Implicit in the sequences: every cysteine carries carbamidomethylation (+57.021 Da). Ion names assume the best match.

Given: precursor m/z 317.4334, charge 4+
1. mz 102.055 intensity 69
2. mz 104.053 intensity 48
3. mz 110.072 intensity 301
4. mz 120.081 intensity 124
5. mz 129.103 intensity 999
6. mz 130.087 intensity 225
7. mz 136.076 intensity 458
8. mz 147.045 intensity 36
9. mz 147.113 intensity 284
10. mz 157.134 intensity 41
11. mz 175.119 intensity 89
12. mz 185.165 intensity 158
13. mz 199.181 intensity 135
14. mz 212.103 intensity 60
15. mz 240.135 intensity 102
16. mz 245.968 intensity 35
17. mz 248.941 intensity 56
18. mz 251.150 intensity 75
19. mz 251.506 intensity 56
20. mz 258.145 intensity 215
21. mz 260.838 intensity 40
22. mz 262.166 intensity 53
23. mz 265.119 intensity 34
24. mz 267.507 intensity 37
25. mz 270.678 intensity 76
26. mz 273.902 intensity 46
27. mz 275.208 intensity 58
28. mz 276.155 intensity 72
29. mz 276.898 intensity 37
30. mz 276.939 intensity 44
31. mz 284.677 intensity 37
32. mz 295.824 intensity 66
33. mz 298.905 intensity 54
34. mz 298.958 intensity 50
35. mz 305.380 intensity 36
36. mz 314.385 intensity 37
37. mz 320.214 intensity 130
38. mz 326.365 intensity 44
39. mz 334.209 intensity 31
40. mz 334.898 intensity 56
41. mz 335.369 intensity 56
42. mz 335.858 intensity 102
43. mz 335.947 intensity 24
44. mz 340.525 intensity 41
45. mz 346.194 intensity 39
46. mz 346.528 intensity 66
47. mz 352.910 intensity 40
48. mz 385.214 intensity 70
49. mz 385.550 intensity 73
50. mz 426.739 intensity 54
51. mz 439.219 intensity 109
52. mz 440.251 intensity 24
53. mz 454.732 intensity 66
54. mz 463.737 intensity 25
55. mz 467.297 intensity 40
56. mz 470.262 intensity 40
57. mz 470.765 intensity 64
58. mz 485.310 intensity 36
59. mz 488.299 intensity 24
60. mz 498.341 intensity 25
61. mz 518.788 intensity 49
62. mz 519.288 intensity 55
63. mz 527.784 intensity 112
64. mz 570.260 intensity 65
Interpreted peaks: {"E immonium": 102.055, "M immonium": 104.053, "y(1)-H2O": 129.103, "y(1)-NH3": 130.087, "Y immonium": 136.076, "y(1)": 147.113, "a(2)": 185.165, "y(2)-H2O": 258.145, "y(2)": 276.155, "y(9)+++": 385.214, "y(9)+++ iso1": 385.550, "y(3)": 439.219, "y(7)-H2O++": 454.732, "y(7)++": 463.737, "int. VKEK": 485.310, "y(8)++": 527.784, "y(4)": 570.260}
Best match: LVKEKVMYEK, almost certain
Chemical formula: C58H99N13O16S | Precursor error: -0.7 ppm | Share of listed intensity explained: 52% | Bonds covered: 7 of 9 | Source protein: Tubulin-specific chaperone A (TBCA, O75347) | Protein positions: 19-28 | Taxon: Homo sapiens | Measured neutral mass: 1265.704 Da | Order taken from the database: E4-V6

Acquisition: organism=Homo sapiens. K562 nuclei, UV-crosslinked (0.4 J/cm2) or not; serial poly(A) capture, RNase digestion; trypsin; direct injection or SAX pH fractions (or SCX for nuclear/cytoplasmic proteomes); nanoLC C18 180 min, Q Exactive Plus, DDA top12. Sample details: strain: K562; material: cytoplasmic fraction; extract: total protein; method: nanoLC-MS/MS Q Exactive Plus, data-dependent. enzyme=trypsin. Fragmentation was carried out by HCD.